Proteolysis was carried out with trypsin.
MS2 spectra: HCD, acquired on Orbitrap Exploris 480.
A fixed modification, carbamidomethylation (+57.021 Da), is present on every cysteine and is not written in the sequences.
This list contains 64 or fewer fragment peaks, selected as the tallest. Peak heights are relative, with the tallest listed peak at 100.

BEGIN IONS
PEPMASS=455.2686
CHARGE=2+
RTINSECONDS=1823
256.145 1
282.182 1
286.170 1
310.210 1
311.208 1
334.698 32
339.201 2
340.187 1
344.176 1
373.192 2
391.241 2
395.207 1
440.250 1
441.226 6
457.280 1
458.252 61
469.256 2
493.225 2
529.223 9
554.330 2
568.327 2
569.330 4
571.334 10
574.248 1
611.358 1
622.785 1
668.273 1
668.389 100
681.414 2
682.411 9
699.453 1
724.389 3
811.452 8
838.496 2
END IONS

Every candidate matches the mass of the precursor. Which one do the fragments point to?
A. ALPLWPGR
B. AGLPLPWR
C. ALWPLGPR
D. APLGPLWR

Option B, AGLPLPWR. Counting the matched b and y ions gives 2 for A, 8 for B, 1 for C and 5 for D.

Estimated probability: 99%
Assignments: {"y4^2": 286.170, "a4": 311.208, "y5^2": 334.698, "b4": 339.201, "y2-NH3": 344.176, "y6^2": 391.241, "y3-NH3": 441.226, "y3": 458.252, "y4": 571.334, "y5": 668.389, "y7": 838.496}